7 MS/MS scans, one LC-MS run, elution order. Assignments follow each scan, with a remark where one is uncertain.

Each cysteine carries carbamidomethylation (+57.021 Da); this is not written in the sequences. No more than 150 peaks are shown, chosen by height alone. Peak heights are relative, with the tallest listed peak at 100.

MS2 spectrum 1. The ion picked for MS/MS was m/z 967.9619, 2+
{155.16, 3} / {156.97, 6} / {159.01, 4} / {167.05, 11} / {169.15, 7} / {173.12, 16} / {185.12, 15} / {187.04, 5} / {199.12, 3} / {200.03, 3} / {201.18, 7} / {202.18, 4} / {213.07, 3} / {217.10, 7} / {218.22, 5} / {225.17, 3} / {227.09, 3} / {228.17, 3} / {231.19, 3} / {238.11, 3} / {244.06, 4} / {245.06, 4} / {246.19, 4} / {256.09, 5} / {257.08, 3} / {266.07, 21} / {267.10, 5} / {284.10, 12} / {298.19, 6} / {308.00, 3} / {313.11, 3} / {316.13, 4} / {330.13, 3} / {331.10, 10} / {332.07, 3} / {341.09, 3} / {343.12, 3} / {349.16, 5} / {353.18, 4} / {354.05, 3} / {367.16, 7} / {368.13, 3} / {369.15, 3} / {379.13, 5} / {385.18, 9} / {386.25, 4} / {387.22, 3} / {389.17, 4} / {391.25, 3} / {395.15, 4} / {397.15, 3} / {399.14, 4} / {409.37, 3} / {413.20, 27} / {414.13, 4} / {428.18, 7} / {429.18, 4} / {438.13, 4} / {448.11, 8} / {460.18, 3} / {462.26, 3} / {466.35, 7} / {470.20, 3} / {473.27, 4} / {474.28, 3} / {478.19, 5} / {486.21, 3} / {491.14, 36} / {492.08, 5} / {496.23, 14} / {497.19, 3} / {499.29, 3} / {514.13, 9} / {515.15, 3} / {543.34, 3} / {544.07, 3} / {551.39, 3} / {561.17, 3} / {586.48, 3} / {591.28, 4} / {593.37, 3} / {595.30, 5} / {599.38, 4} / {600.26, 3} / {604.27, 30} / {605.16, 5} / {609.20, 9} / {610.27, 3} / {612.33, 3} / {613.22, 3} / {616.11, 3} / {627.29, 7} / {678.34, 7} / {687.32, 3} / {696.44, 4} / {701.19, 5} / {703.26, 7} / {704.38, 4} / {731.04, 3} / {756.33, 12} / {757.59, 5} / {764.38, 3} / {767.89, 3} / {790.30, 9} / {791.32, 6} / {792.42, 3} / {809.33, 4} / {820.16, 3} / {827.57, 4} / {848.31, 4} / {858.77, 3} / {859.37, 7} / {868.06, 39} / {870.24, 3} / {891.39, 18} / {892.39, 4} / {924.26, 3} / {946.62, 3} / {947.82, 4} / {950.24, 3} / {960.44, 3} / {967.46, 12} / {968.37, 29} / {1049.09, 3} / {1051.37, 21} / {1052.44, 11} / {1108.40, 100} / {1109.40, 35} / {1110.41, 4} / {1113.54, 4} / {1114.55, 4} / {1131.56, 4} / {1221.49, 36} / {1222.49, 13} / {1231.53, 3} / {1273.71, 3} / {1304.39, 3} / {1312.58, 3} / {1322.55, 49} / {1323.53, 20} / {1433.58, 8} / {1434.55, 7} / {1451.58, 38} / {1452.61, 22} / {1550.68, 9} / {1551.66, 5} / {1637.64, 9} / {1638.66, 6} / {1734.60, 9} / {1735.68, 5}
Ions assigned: 244.06 (y2 +D[Dehydrated]K), 331.10 (y3 +S), 491.14 (y4 +C), 604.27 (y5 +I), 703.26 (y6 +V), 790.30 (y7 +S), 891.39 (y8 +T), 1051.37 (y9 +C), 1108.40 (y10 +G), 1221.49 (y11 +L), 1322.55 (y12 +T), 1451.58 (y13 +E), 1550.68 (y14 +V), 1637.64 (y15 +S), 1734.60 (y16 +P), 868.06 (y16++), 201.18 (b2 +SL), 298.19 (b3 +P), 385.18 (b4 +S), 227.09 (y2-NH3), 313.11 (y3-H2O), 1433.58 (y13-H2O), 367.16 (b4-H2O), 595.30 (b6-H2O), 809.33 (b8-H2O), 173.12 (a2), 492.08 (y4 M+1), 605.16 (y5 M+1), 704.38 (y6 M+1), 892.39 (y8 M+1), 1052.44 (y9 M+1), 1109.40 (y10 M+1), 1222.49 (y11 M+1), 1323.53 (y12 M+1), 1452.61 (y13 M+1), 1551.66 (y14 M+1), 1638.66 (y15 M+1), 1735.68 (y16 M+1)
Sequences that fit:
1. SLPSVETLGCTSVICSD[Dehydrated]K: likely, 80%
2. SLPSVETLGCTSVICS[Dehydrated]DK: unlikely, 10%
The fragments leave the site open.

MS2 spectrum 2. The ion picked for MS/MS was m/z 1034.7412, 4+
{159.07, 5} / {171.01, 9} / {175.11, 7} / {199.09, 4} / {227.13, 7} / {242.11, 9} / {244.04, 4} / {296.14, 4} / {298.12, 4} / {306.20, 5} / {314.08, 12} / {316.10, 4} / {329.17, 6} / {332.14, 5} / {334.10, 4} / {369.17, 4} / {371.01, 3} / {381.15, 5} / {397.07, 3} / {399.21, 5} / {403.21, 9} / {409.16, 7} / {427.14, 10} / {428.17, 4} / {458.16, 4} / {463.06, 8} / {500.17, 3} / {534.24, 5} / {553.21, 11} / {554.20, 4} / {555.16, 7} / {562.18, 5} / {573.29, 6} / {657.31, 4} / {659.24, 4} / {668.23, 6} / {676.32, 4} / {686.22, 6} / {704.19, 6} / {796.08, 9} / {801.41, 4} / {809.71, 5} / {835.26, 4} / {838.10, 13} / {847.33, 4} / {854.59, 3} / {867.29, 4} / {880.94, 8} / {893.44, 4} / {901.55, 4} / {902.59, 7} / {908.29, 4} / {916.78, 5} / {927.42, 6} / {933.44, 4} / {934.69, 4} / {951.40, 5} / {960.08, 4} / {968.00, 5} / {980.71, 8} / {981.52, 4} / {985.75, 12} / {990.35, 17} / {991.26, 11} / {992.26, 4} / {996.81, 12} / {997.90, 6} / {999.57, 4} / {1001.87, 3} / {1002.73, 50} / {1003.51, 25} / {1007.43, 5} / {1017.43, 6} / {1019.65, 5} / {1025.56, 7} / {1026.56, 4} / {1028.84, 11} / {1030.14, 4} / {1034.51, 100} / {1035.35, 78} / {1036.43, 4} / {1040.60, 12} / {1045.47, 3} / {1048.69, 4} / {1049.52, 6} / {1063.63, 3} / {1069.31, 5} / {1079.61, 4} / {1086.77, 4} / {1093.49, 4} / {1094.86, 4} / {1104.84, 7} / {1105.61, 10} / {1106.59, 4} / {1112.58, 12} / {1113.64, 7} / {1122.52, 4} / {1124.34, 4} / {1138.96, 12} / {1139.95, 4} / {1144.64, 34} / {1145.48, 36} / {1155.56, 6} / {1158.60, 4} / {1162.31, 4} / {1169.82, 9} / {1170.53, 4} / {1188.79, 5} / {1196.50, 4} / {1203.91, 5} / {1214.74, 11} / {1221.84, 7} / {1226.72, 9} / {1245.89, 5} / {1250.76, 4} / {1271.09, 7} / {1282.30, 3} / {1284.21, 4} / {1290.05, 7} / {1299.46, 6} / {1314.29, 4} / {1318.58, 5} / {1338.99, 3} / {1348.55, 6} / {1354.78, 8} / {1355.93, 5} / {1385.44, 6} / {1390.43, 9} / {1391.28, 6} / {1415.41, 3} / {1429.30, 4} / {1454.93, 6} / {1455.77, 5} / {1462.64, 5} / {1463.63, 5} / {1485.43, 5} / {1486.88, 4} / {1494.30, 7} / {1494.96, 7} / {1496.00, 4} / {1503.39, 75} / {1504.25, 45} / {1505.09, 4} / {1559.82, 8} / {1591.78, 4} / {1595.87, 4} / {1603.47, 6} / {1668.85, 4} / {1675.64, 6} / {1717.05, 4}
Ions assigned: 175.11 (y1 +R), 553.21 (y4 +SYQ), 668.23 (y5 +D), 933.44 (y7 +HQ), 990.35 (y8 +G), 1105.61 (y9 +D), 1462.64 (y12 +DEI), 880.94 (y15++ +GIK), 1169.82 (y20++), 1290.05 (y22++ +QL), 1354.78 (y23++ +E), 1390.43 (y24++ +A), 1503.39 (y26++ +PE), 1002.73 (y26+++), 1559.82 (y27++ +L), 1603.47 (y28++ +S), 1144.64 (y30+++ +PE), 171.01 (b2 +AV), 242.11 (b3 +A), 329.17 (b4 +S), 458.16 (b5 +E), 573.29 (b6 +D), 704.19 (b7 +M), 801.41 (b8 +P), 1017.43 (b10 +ES), 1494.30 (y26-H2O++), 555.16 (b6-H2O), 686.22 (b7-H2O), 796.08 (y13++ or y6), 996.81 (y26-H2O+++ or y26-NH3+++), 1112.58 (b11-H2O or y29+++), 554.20 (y4 M+1), 991.26 (y8 M+1), 1106.59 (y9 M+1), 1463.63 (y12 M+1)
Sequences that fit:
1. AVASEDMPESLPEAEQLLQQHAGIKDEIDGHQDSYQR isolated at M+1: likely, 80%

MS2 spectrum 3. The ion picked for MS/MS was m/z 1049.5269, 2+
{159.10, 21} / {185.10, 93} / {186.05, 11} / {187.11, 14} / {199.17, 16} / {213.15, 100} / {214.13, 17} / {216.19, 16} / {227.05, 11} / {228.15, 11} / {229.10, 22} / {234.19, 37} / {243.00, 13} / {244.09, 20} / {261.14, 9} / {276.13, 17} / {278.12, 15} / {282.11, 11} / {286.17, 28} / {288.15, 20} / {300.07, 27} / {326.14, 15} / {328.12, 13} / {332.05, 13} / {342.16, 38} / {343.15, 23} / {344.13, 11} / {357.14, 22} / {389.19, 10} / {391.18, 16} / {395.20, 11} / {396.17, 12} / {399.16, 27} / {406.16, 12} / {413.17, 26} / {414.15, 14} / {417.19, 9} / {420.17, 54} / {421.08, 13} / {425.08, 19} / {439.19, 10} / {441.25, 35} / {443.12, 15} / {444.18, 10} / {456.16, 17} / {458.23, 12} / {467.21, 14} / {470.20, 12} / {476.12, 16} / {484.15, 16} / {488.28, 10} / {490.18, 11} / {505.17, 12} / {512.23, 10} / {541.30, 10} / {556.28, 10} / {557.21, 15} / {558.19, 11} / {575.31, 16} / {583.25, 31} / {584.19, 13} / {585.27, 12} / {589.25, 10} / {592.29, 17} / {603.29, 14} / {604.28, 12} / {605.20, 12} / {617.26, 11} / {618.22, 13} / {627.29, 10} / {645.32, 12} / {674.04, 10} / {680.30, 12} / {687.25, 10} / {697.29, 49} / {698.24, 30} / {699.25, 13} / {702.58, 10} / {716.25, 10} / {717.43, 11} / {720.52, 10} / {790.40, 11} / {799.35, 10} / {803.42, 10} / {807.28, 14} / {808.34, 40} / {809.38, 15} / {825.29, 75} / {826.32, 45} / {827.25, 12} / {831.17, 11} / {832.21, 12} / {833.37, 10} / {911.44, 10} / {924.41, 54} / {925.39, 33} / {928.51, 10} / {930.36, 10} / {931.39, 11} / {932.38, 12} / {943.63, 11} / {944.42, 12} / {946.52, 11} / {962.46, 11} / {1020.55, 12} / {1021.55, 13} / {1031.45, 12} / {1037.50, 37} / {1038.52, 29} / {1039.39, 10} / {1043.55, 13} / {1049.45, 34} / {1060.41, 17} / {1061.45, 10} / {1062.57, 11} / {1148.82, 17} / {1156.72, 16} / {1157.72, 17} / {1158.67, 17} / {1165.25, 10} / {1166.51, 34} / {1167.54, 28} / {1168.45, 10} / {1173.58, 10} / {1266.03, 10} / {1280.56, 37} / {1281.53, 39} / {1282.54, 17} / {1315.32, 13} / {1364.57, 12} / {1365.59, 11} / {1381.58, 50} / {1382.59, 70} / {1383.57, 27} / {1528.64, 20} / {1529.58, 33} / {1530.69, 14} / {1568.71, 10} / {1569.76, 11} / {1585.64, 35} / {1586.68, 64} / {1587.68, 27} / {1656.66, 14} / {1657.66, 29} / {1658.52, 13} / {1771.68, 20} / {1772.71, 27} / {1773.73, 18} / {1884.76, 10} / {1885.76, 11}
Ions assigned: 234.19 (y2 +SK), 420.17 (y3 +W), 583.25 (y4 +Y), 697.29 (y5 +N), 825.29 (y6 +Q), 924.41 (y7 +V), 1037.50 (y8 +L), 1166.51 (y9 +E), 1281.53 (y10 +N[Deamidated]), 1382.59 (y11 +T), 1529.58 (y12 +F), 1586.68 (y13 +G), 1657.66 (y14 +A), 1772.71 (y15 +D), 943.63 (y16++ +L), 213.15 (b2 +VL), 326.14 (b3 +L), 441.25 (b4 +D), 512.23 (b5 +A), 716.25 (b7 +GF), 932.38 (b9 +TN[Deamidated]), 680.30 (y5-NH3), 808.34 (y6-NH3), 1364.57 (y11-H2O), 1568.71 (y13-H2O), 799.35 (b8-H2O), 1043.55 (b10-H2O), 185.10 (a2), 541.30 (a6), 159.10 (W immonium), 421.08 (y3 M+1), 584.19 (y4 M+1), 809.38 (y6-NH3 M+1), 826.32 (y6 M+1), 925.39 (y7 M+1), 1038.52 (y8 M+1), 1167.54 (y9 M+1), 1282.54 (y10 M+1), 1383.57 (y11 M+1), 1530.69 (y12 M+1), 1587.68 (y13 M+1), 1658.52 (y14 M+1), 1773.73 (y15 M+1)
Sequences that fit:
1. VLLDAGFTN[Deamidated]ELVQNYWSK: likely, 80%
2. VLLDAGFTNELVQ[Deamidated]NYWSK: unlikely, 5%
3. VLLDAGFTNELVQNYWSK isolated at M+1: unlikely, 5%

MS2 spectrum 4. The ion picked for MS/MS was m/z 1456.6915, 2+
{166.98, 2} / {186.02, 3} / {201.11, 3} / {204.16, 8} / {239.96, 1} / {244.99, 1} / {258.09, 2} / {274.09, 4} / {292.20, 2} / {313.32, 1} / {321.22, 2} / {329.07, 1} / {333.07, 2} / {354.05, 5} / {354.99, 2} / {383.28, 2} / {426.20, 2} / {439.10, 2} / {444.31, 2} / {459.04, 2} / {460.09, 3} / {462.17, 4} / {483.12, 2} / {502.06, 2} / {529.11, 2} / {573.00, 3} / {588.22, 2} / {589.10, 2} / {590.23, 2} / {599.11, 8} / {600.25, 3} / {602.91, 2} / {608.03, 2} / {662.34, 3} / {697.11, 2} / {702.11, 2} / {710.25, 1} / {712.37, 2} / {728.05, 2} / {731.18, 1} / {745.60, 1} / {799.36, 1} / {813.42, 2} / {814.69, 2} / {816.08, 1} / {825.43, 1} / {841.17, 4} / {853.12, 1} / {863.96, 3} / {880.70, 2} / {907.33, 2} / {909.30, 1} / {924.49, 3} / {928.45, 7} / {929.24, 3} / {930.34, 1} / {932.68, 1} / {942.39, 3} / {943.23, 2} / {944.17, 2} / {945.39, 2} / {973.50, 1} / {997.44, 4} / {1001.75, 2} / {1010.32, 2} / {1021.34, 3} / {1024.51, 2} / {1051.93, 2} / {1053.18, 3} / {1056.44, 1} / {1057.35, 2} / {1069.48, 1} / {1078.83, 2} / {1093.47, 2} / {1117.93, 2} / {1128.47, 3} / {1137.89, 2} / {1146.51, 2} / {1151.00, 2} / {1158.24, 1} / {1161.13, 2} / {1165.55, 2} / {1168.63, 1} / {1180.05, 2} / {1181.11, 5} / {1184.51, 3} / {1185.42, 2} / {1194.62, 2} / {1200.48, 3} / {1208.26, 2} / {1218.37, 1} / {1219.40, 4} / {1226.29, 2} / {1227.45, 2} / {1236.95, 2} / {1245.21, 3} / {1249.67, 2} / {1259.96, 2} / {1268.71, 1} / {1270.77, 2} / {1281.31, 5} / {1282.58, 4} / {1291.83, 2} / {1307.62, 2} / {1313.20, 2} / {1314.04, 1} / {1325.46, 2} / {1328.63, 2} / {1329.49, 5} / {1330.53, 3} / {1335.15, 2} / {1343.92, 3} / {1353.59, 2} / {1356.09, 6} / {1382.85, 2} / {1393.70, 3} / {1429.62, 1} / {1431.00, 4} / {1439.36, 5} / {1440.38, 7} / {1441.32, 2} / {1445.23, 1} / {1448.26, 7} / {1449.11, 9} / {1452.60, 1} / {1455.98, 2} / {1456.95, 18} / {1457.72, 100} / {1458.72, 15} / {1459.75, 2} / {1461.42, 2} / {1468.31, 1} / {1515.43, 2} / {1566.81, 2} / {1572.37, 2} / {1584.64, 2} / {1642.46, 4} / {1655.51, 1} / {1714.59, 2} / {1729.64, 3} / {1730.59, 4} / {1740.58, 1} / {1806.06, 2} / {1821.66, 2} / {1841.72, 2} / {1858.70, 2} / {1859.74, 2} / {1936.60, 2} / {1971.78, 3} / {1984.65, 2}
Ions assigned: 204.16 (y2 +GK), 333.07 (y3 +E), 462.17 (y4 +E), 599.11 (y5 +H), 928.45 (y8 +SLE), 1128.47 (y10 +EA), 1328.63 (y12 +EA), 1200.48 (b10), 1584.64 (b14), 186.02 (y2-H2O), 710.25 (y6-H2O), 813.42 (b7-NH3), 942.39 (b8-NH3), 1325.46 (b12-NH3), 1566.81 (b14-H2O), 329.07 (a3), 600.25 (y5 M+1), 943.23 (b8-NH3 M+1)
Sequences that fit:
1. QVEQ[Deamidated]EKSELQAALEEAEASLEHEEGK: unlikely, 35%
2. QVEQEKSELQ[Deamidated]AALEEAEASLEHEEGK: unlikely, 20%
The fragments leave the site open.

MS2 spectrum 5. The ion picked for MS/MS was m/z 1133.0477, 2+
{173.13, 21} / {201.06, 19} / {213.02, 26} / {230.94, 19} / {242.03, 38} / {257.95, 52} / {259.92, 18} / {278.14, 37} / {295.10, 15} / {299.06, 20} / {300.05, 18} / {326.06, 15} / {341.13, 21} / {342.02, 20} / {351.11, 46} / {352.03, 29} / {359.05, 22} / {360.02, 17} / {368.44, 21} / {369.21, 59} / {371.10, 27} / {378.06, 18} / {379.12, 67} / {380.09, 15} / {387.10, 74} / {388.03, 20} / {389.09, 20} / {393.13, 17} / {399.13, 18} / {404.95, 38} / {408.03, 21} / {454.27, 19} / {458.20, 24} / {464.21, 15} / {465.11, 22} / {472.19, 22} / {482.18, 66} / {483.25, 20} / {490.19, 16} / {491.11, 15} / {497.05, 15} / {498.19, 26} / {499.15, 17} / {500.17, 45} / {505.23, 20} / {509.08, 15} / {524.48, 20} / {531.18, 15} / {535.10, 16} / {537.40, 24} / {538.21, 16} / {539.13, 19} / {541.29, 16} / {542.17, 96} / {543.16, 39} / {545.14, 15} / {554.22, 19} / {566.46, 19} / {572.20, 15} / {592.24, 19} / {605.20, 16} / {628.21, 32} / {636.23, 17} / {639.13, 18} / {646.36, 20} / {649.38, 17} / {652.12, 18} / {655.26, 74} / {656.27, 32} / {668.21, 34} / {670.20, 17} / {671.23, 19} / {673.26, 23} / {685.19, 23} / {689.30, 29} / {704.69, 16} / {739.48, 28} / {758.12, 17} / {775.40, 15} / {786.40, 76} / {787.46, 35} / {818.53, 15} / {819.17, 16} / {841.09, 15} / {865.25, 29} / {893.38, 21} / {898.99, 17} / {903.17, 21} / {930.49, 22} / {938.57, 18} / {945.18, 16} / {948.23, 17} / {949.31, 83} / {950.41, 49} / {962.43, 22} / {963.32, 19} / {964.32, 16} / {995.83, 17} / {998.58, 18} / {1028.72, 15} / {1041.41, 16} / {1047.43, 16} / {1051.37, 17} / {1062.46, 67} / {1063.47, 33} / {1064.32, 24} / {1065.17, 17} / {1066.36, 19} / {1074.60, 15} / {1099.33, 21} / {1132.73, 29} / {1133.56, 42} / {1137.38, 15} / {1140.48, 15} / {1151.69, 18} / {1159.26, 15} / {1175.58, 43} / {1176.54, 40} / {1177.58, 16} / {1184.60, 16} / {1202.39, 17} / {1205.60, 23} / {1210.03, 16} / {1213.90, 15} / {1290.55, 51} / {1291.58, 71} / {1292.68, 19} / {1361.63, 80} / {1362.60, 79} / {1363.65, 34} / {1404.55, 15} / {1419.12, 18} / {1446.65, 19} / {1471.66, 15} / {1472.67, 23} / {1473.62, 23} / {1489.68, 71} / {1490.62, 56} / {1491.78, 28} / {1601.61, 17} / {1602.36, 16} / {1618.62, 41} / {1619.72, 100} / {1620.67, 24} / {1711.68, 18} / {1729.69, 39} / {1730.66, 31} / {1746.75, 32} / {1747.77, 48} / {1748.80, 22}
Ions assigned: 278.14 (y2 +MK), 379.12 (y3 +T), 542.17 (y4 +Y), 655.26 (y5 +L), 786.40 (y6 +M), 949.31 (y7 +Y), 1062.46 (y8 +L), 1175.58 (y9 +I), 1290.55 (y10 +D), 1361.63 (y11 +A), 1489.68 (y12 +Q), 1618.62 (y13 +E), 1746.75 (y14 +Q), 930.49 (y15++ +L), 230.94 (b2 +ET), 404.95 (b4 +SS), 775.40 (b7 +LQE), 1202.39 (b11), 1471.66 (y12-H2O), 1472.67 (y12-NH3), 213.02 (b2-H2O), 387.10 (b4-H2O), 500.17 (b5-H2O), 628.21 (b6-H2O), 490.19 (a5), 380.09 (y3 M+1), 388.03 (b4-H2O M+1), 543.16 (y4 M+1), 656.27 (y5 M+1), 787.46 (y6 M+1), 950.41 (y7 M+1), 1063.47 (y8 M+1), 1176.54 (y9 M+1), 1362.60 (y11 M+1), 1473.62 (y12-NH3 M+1), 1490.62 (y12 M+1)
Sequences that fit:
1. ETSSLQEQADILYMLYTMK isolated at M+1: confident, 99%

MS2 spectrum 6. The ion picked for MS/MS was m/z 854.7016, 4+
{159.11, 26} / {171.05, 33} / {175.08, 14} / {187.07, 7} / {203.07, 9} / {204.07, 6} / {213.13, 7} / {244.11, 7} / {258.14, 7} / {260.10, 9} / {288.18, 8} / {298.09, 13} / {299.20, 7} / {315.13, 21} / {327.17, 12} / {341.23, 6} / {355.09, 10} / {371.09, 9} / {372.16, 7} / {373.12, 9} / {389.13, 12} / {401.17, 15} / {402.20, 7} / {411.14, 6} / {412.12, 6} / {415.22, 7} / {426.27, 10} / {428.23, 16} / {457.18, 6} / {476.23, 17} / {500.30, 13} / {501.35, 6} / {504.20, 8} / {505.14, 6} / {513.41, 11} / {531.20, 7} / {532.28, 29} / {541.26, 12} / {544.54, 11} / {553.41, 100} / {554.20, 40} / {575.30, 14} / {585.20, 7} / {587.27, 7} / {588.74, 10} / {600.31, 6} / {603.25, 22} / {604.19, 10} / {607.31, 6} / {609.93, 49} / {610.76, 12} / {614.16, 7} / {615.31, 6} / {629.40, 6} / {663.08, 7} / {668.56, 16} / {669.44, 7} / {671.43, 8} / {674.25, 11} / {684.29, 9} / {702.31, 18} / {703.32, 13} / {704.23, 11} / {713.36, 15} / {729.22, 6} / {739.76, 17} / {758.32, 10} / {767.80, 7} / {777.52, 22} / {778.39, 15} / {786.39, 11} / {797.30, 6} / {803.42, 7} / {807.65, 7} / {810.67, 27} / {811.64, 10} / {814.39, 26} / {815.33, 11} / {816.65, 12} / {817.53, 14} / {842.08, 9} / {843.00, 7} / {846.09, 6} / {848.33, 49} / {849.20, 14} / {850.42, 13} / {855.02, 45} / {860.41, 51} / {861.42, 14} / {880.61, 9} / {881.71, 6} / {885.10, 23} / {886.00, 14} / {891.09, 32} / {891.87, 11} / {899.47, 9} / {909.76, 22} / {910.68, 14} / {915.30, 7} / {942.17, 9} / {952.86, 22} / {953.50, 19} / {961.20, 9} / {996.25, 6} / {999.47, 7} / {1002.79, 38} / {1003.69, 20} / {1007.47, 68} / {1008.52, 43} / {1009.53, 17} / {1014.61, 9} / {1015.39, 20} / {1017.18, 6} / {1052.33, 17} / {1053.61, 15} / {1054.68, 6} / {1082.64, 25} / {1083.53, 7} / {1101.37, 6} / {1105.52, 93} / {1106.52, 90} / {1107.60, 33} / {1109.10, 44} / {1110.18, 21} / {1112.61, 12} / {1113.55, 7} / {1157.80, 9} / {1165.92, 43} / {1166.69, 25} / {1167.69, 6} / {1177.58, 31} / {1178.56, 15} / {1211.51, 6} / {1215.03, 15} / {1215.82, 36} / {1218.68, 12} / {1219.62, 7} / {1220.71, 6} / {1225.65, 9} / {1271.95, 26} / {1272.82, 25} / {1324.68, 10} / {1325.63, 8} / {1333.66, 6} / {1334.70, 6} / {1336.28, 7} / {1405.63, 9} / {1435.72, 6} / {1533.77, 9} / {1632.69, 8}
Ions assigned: 175.08 (y1 +R), 288.18 (y2 +I), 401.17 (y3 +L), 500.30 (y4 +V), 629.40 (y5 +E), 315.13 (y5++), 814.39 (y7 +GQ), 476.23 (y8++ +H), 1105.52 (y10 +PG), 553.41 (y10++), 1218.68 (y11 +I), 609.93 (y11++), 1333.66 (y12 +D), 1533.77 (y14 +EA), 1632.69 (y15 +V), 909.76 (y17++ +GK), 1002.79 (y18++ +W), 1052.33 (y19++ +V), 1109.10 (y20++ +N), 1165.92 (y21++ +L), 777.52 (y21+++), 1215.03 (y22++ +V), 810.67 (y22+++), 1271.95 (y23++ +L), 848.33 (y23+++), 891.09 (y24+++ +Q), 171.05 (b2 +GL), 258.14 (b3 +S), 373.12 (b4 +D), 797.30 (y7-NH3), 355.09 (b4-H2O), 412.12 (b5-H2O), 541.26 (b6-H2O), 531.20 (a6), 159.11 (W immonium), 501.35 (y4 M+1), 815.33 (y7 M+1), 1219.62 (y11 M+1), 1334.70 (y12 M+1)
Sequences that fit:
1. GLSDGEWQLVLNVWGKVEADIPGHGQEVLIR isolated at M+1: probable, 90%

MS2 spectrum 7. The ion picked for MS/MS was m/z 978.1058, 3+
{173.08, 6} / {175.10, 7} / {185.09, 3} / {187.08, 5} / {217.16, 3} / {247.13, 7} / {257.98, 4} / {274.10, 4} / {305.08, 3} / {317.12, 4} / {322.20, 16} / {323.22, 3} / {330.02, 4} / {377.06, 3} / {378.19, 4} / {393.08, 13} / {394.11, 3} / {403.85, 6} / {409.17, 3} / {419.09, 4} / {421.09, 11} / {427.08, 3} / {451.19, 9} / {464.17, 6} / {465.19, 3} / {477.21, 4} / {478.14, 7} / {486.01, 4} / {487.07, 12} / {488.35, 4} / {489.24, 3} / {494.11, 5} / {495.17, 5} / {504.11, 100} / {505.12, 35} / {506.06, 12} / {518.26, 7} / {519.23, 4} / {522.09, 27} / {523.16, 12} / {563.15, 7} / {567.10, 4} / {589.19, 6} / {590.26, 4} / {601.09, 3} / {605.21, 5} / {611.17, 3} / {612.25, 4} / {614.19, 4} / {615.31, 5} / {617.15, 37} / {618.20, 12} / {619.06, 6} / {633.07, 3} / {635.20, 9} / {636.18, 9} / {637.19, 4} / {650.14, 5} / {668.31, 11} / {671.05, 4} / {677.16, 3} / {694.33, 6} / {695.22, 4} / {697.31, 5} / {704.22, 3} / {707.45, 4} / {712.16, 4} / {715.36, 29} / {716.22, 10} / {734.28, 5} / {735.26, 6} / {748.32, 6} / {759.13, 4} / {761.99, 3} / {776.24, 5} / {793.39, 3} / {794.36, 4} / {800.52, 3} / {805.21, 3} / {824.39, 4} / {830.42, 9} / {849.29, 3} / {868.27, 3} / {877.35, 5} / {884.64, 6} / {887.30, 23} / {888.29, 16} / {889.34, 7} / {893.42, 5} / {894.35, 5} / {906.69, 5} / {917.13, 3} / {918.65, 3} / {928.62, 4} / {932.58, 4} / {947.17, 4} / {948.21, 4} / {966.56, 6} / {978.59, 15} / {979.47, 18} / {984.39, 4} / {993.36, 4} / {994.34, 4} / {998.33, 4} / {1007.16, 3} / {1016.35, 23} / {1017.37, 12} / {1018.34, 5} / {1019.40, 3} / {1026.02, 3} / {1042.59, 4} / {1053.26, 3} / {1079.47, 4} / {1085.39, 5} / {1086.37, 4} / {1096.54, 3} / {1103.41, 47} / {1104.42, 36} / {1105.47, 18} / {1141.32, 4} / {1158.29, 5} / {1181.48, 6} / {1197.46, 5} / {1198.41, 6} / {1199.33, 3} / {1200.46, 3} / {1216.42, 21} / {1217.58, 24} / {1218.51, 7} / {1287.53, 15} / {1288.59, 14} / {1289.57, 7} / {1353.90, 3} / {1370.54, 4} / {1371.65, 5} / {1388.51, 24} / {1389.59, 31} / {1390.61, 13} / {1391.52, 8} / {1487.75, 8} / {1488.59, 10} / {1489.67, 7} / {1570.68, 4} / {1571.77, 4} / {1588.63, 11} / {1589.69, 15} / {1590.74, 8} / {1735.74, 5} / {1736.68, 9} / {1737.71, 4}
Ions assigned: 175.10 (y1 +R), 322.20 (y2 +F), 451.19 (y3 +E), 614.19 (y4 +Y), 715.36 (y5 +T), 830.42 (y6 +D), 887.30 (y7 +G), 1016.35 (y8 +E), 1103.41 (y9 +S), 1216.42 (y10 +L), 1287.53 (y11 +A), 1388.51 (y12 +T), 1487.75 (y13 +V), 1588.63 (y14 +T), 1735.74 (y15 +F), 257.98 (b2 +CN[Ammonia-loss]), 421.09 (b3 +Y), 522.09 (b4 +T), 635.20 (b5 +I), 734.28 (b6 +V), 1197.46 (b10), 305.08 (y2-NH3), 697.31 (y5-H2O), 998.33 (y8-H2O), 1085.39 (y9-H2O), 504.11 (b4-H2O), 617.15 (b5-H2O), 393.08 (a3), 505.12 (b4-H2O M+1), 523.16 (b4 M+1), 888.29 (y7 M+1), 1017.37 (y8 M+1), 1104.42 (y9 M+1), 1288.59 (y11 M+1)
Sequences that fit:
1. CN[Ammonia-loss]YTIVSDNFFTVTALSEGDTYEFR: likely, 75%

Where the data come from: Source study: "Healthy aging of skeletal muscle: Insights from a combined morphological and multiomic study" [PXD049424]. The biological source of the sample is Homo sapiens. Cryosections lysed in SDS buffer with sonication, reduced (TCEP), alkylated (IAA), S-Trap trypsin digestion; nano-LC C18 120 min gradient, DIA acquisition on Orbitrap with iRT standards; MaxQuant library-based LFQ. The sample: material: skeletal muscle biopsy; clinical group: healthy (no neuromuscular disorder); extract: whole tissue protein lysate, tryptic digest. The protein sample was treated with trypsin for digestion. Fragment spectra were generated by HCD and measured on Orbitrap Fusion Lumos. Expect fragment mass errors of up to 0.5 m/z.